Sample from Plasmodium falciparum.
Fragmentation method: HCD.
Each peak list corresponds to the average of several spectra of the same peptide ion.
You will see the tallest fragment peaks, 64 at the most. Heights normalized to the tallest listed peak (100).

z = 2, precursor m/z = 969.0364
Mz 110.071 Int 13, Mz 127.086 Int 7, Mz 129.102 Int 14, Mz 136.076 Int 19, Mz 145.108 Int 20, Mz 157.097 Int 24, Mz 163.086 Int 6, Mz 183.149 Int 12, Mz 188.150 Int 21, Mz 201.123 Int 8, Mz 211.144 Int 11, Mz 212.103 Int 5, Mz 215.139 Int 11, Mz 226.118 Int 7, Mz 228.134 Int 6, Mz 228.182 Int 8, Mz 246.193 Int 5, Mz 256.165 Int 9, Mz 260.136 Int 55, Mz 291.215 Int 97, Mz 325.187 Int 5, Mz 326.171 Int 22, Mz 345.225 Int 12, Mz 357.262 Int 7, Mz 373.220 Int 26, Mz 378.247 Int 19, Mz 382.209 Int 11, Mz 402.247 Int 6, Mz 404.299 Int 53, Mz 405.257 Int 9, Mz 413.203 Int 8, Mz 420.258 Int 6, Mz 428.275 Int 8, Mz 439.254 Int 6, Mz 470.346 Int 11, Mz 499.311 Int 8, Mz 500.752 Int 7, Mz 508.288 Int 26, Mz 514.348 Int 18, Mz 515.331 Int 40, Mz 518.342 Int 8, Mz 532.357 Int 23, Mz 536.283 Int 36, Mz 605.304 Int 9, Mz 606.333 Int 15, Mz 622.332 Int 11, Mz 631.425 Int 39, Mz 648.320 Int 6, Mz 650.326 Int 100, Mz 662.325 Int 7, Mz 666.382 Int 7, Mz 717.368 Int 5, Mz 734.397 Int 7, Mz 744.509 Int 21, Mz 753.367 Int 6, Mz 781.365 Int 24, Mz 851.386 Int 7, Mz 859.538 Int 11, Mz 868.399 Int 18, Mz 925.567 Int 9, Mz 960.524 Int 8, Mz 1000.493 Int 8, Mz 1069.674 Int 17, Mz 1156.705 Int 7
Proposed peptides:
1. [+144.1021]-DIYNMSPLDIVQIK[+144.1021] [99%]
Modified residues: an iTRAQ 4-plex tag on the N-terminus and an iTRAQ 4-plex tag on K14
Matched peaks: b4 650.326 | y1 291.215 | b1 260.136 | y2 404.299 | y3-NH3 515.331 | y4 631.425 | b3 536.283 | a3 508.288 | b2 373.220 | b5 781.365 | y3 532.357 | internal PLD 326.171 | y5 744.509 | cleaved tag 145.108 | imm(Y) 136.076 | b6 868.399 | y3-H2O 514.348 | y8 1069.674 | a2 345.225 | internal PL-CO 183.149 | a4 622.332 | y6 859.538 | internal PL 211.144 | internal SPLD 413.203 | prec-NH3++ 960.524 | internal PLDIVQ 666.382 | y9 1156.705 | internal PLDI 439.254 | internal VQ 228.134 | a5 753.367